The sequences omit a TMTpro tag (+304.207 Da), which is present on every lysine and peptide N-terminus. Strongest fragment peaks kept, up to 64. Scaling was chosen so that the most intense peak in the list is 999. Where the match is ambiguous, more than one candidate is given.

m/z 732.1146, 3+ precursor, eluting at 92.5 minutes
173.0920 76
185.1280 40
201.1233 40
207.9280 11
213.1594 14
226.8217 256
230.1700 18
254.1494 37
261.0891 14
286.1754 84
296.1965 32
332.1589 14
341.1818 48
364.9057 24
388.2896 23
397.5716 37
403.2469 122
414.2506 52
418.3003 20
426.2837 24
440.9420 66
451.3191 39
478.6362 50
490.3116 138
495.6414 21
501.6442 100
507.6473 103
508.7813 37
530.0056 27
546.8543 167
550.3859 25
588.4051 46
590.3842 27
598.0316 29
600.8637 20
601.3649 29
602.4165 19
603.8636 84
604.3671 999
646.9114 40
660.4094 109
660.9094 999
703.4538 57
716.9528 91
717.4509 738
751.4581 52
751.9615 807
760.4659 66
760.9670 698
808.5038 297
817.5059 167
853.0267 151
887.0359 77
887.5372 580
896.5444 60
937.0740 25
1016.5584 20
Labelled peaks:
426.2837 → b2(2+) +KN
490.3116 → b3(2+) +Q
546.8543 → b4(2+) +L
604.3671 → b5(2+) +D
660.9094 → b6(2+) +L
717.4509 → b7(2+) +I
760.9670 → b8(2+) +S
817.5059 → b9(2+) +L
853.0267 → b10(2+) +A
896.5444 → b11(2+) +S
173.0920 → y2-H2O
286.1754 → y3-H2O
751.9615 → b8-H2O(2+)
808.5038 → b9-H2O(2+)
887.5372 → b11-H2O(2+)
937.0740 → b12-H2O(2+)
185.1280 → int. LA
201.1233 → int. IS
213.1594 → int. VL
Ranked matches:
1. KNQLDLISLASVLAT (confidence 0.99)
Modified residues: only the fixed ones | Theoretical neutral mass: 2193.3230 Da | Mass error: -0.5 ppm | Intensity explained: 76% | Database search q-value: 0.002 | Source protein: ATP-dependent 6-phosphofructokinase (pfkA, Q6MI00) | Location: 315-329 | Taxon: Bdellovibrio bacteriovorus | Observed mass: 2193.322 Da | Stretches of unproven order: K1-N2, V12-T15

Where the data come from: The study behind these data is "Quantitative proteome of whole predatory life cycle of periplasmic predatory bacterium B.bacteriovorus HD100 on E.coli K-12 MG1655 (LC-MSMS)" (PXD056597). Source species: Bdellovibrio bacteriovorus HD100. Recorded for this sample: strain: HD100 and K-12 MG1655; material: cell pellet; genotype: wild type; medium: Ca/HEPES buffer. The enzyme used for digestion was trypsin. MS used: Orbitrap Fusion Lumos.